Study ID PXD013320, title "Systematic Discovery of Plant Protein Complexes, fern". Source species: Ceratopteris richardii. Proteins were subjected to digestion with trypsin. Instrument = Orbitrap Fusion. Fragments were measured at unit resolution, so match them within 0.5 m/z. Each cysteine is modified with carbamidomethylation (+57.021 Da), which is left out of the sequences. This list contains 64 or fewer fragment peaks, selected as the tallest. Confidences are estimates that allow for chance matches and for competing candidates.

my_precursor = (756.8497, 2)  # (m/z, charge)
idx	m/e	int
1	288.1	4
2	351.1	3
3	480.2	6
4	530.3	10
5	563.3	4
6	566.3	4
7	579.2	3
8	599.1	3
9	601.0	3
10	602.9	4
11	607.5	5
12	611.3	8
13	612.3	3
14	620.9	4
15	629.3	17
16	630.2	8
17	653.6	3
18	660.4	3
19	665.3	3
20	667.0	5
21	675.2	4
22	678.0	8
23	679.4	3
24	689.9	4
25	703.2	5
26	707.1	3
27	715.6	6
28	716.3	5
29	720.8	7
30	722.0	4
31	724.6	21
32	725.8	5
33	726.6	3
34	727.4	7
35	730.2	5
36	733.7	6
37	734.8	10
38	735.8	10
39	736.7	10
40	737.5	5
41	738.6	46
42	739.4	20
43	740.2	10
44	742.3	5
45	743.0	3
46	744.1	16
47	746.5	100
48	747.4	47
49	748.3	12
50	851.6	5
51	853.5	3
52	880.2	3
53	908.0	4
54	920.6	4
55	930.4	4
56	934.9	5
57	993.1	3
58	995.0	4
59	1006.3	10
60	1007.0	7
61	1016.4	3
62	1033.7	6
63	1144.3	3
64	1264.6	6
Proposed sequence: TM[Oxidation]TNELEVVEGM[Oxidation]K
Estimated probability: 90%
Also possible: n/a
Mods: oxidation on M2 and oxidation on M12; Elemental formula: C61H105N15O25S2; Precursor mass error: +0.1 ppm; Matched intensity: 5%; Bond coverage: 5 of 12; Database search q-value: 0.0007; Protein's organism: Ceratopteris richardii; Precursor neutral mass: 1511.685 Da; Stretches of unproven order: T1-M2, T3-E5, L6-V8, G11-K13
Annotated peaks: y3 = 351.1, y4 = 480.2, y5 = 579.2, y6-H2O = 660.4, y8 = 920.6, b9-NH3 = 1016.4, y11 = 1264.6